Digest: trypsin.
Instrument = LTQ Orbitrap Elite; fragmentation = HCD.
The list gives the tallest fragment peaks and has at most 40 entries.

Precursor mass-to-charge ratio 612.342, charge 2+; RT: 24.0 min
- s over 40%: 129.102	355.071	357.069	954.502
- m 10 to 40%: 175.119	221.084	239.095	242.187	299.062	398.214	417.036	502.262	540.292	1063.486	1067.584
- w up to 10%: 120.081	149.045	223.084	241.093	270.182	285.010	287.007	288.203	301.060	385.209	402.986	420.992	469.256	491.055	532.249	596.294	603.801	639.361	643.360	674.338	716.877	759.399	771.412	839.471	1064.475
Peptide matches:
1. [Carbamidomethyl]-VLDSLVAAHNK 0.75
2. none of these 0.25
Observed mass: 1222.669 Da
Peaks accounted for: 398.214: y3+; 469.256: y4+; 540.292: y5+; 639.361: y6+; 839.471: y8+; 954.502: y9+; 1067.584: y10+; 270.182: b2+; 385.209: b3+; 129.102: a1+; 242.187: a2+